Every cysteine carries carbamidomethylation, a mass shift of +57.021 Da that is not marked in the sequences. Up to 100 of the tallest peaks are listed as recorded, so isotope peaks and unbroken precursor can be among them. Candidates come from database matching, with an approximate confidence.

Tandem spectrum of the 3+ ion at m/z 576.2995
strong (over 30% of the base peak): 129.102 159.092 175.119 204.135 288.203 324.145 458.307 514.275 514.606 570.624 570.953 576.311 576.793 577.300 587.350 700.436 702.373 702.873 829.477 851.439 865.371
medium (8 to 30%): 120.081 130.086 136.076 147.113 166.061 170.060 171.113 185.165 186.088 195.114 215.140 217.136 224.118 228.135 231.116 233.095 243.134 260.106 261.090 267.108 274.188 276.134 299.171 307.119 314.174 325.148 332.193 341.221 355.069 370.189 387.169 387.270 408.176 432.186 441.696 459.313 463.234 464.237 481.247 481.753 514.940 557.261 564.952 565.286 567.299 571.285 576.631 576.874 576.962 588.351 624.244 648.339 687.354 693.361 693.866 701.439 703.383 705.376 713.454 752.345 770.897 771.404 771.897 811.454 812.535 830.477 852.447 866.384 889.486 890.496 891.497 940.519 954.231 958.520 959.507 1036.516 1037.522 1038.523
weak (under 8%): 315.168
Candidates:
- WHESTKEELEALVR, high
Calculated monoisotopic mass: 1725.8686 Da
Intensity explained: 33%
From protein: Dihydropyrimidinase-related protein 4 (Dpysl4, O35098)
Residues: 144-157
Taxon: Mus musculus
Precursor neutral mass: 1725.877 Da
Order not shown by the fragments: E3-K6
Ion assignments: 175.119: y1; 274.188: y2; 387.270: y3; 458.307: y4; 587.350: y5; 700.436: y6; 829.477: y7; 958.520: y8; 702.373: y12 2+; 770.897: y13 2+; 324.145: b2; 693.361: y12-H2O 2+; 570.624: p-NH3 3+; 159.092: imm. W; 325.148: b2 iso1; 459.313: y4 iso1; 570.953: p-NH3 3+ iso1; 571.285: p-NH3 3+ iso2; 588.351: y5 iso1; 693.866: y12-H2O 2+ iso1; 701.439: y6 iso1; 702.873: y12 2+ iso1; 830.477: y7 iso1

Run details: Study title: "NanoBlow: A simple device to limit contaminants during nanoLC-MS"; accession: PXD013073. The sample derives from Mus musculus. Experimental condition: material: brain tryptic digest; dose: 100 ng peptide injected. Protease for the digest: trypsin. Acquisition details: instrument Q Exactive, fragmentation HCD.